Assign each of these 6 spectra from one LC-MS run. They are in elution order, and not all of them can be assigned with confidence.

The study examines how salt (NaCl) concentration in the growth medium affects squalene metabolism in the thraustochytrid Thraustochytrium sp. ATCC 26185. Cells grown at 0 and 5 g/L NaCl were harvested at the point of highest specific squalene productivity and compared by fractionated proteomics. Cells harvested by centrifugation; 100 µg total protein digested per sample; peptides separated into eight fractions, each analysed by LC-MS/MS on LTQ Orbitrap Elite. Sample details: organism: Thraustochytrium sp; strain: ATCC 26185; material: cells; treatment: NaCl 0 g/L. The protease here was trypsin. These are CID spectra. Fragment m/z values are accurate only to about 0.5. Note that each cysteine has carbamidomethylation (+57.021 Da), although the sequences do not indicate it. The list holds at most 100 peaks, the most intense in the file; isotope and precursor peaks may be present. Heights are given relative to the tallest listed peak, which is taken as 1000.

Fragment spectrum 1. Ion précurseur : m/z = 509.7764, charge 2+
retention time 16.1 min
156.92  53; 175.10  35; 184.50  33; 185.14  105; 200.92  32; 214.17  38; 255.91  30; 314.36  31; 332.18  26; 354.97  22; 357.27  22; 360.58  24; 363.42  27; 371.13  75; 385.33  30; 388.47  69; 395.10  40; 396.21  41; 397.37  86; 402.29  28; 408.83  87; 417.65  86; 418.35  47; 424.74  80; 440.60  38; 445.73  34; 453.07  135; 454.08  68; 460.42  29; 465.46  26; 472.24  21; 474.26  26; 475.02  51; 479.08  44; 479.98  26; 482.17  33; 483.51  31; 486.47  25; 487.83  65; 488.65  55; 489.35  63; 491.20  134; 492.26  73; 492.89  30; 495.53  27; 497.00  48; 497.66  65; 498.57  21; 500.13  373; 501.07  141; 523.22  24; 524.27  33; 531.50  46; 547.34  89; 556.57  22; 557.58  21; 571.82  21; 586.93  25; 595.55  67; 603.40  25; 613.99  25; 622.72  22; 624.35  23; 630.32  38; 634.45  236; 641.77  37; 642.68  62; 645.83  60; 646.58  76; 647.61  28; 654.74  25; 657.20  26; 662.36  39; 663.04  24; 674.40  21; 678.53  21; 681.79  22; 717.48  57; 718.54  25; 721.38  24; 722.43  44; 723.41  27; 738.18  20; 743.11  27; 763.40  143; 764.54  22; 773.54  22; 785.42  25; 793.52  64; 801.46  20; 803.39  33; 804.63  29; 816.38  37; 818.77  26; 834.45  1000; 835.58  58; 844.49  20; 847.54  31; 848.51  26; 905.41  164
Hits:
1. LAAESSALEK (probable, 95%)
Modifications: none
Calculated mass: 1017.5342 Da
Mass error: +3.9 ppm
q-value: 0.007
Precursor neutral mass: 1017.538 Da
Marked peaks: y5 at 547.34, y6 +S at 634.45, y7 +E at 763.40, y8 +A at 834.45, y8^2 at 417.65, y9 +A at 905.41, y9^2 at 453.07, b2 +LA at 185.14, b5 +AES at 472.24, b7 +SA at 630.32, y8-18 at 816.38, y8-18^2 at 408.83, a4 at 357.27, y7 M+1 at 764.54, y8 M+1 at 835.58

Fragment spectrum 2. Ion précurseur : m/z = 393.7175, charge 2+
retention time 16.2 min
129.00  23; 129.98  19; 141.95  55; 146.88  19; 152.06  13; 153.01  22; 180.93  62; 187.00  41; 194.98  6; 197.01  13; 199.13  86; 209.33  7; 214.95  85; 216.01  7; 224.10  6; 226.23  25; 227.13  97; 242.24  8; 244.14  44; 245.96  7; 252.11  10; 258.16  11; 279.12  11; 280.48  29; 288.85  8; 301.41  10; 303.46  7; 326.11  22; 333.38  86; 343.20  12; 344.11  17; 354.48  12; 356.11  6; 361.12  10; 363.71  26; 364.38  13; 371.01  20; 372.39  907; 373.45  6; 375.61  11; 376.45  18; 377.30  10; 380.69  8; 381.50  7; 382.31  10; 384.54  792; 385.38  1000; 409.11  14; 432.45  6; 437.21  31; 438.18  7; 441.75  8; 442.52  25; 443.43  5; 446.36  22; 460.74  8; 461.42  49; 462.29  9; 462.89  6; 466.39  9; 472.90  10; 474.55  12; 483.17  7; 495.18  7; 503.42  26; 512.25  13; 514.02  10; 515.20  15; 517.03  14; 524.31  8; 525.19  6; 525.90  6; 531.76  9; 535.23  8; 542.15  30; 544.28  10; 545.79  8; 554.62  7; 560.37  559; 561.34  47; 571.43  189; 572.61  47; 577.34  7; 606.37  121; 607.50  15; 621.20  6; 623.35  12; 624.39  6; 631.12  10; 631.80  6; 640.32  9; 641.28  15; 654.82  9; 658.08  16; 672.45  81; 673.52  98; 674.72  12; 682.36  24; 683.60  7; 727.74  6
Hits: no peptide assigned
Precursor neutral mass: 785.420 Da

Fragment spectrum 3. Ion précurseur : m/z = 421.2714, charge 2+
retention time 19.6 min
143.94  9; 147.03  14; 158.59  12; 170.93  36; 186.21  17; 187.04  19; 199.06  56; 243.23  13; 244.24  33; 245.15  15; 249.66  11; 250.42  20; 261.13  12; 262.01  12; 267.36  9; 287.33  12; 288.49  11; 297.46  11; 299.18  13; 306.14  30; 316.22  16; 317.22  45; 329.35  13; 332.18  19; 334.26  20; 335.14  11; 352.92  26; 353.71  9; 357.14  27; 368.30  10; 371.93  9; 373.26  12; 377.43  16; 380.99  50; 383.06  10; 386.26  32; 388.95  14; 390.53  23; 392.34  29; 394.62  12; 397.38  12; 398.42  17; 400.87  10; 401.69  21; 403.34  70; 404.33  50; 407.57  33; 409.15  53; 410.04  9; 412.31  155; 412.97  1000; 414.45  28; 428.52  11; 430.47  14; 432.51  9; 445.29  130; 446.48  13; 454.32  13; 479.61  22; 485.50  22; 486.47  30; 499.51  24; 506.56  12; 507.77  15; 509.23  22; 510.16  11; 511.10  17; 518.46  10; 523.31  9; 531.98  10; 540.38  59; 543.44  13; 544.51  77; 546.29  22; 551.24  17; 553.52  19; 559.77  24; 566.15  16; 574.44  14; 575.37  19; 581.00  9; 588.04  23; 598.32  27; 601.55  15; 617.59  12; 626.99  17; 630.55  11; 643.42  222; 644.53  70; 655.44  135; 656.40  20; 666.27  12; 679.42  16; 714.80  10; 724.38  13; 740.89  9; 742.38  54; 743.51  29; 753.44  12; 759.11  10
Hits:
1. WGIKIPK (possible, 45%)
2. anything else (possible, 55%)
Precursor neutral mass: 840.528 Da
Marked peaks: y6 at 655.44, precursor-18^2 at 412.31, y6 M+1 at 656.40

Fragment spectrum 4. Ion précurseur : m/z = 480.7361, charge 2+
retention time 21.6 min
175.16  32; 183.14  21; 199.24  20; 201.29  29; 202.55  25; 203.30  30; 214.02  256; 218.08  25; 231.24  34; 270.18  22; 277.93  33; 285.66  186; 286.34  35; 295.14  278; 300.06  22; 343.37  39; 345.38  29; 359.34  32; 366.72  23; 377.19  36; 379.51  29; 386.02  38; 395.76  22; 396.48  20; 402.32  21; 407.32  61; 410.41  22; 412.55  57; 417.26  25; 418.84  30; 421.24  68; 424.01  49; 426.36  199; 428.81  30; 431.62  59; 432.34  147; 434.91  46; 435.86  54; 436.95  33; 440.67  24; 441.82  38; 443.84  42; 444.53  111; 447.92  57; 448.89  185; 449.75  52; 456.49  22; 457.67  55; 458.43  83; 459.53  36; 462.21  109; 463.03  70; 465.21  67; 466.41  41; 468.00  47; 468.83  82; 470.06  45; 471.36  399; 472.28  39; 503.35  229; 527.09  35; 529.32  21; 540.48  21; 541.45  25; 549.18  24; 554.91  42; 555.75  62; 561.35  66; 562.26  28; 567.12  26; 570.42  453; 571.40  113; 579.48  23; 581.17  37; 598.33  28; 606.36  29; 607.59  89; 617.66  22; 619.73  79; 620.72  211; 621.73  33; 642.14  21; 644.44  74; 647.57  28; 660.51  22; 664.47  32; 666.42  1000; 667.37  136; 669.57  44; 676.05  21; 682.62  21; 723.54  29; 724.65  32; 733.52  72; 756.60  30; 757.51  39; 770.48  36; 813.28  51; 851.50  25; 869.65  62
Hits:
1. FM[Oxidation]YASAVR (likely, 75%)
2. anything else (unlikely, 25%)
Precursor neutral mass: 959.458 Da
Marked peaks: y1 +R at 175.16, y4 +SAV at 432.34, y5 +A at 503.35, y6 +Y at 666.42, b2 +FM[Oxidation] at 295.14, b4 +YA at 529.32, b5-18 at 598.33, precursor-18^2 at 471.36, y6 M+1 at 667.37

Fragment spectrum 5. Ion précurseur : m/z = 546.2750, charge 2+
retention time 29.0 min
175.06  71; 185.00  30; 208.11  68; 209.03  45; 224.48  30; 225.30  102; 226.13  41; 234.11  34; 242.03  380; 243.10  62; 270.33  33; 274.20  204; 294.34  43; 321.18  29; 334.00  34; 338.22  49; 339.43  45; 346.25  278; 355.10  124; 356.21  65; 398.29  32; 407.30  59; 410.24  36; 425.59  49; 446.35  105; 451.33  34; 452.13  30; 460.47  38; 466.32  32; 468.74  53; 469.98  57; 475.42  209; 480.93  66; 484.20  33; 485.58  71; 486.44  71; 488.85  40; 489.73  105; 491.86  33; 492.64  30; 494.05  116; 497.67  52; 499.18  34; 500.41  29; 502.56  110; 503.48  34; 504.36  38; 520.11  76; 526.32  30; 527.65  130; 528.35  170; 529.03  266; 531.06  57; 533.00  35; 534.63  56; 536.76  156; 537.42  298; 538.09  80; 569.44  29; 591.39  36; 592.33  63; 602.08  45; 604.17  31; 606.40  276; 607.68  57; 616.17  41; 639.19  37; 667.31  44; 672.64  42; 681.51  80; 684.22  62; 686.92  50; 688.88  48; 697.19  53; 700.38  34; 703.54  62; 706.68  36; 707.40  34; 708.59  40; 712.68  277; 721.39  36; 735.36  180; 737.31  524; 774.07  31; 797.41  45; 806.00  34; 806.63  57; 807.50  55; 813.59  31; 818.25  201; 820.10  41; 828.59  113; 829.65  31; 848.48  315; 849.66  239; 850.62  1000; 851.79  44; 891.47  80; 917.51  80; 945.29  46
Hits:
1. LQLMCGDVR (confident, 98%)
Modifications: only the fixed ones
Calculated mass: 1090.5263 Da
Mass error: +8.3 ppm
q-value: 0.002
Precursor neutral mass: 1090.535 Da
Marked peaks: y1 +R at 175.06, y2 +V at 274.20, y4 +GD at 446.35, y5 +C at 606.40, y6 +M at 737.31, y7 +L at 850.62, y8^2 +Q at 489.73, b2 +LQ at 242.03, b3 +L at 355.10, b7 at 818.25, b8 +V at 917.51, b2-17 at 225.30, b3-17 at 338.22, precursor-18^2 at 537.42, precursor-17^2 at 538.09, y7 M+1 at 851.79

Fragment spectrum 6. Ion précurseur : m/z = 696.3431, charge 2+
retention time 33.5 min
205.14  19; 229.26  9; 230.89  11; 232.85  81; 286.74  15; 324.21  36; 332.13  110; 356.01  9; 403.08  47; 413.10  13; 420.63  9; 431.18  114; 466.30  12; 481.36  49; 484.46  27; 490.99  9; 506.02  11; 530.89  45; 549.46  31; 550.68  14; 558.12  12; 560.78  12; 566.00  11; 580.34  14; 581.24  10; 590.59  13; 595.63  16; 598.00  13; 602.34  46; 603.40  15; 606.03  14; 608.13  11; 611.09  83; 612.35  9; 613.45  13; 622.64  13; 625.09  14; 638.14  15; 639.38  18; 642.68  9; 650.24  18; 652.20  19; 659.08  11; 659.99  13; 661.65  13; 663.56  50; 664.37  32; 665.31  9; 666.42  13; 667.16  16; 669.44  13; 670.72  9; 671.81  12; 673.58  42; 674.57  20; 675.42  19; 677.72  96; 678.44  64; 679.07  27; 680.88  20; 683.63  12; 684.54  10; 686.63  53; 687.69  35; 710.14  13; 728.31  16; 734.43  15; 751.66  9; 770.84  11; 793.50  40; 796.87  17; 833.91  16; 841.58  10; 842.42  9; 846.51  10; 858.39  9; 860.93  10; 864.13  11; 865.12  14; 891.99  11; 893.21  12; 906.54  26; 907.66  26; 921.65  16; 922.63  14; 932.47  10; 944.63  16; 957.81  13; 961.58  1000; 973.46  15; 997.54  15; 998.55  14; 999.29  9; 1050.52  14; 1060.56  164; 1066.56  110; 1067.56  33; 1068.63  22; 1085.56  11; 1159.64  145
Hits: unassigned
Precursor neutral mass: 1390.672 Da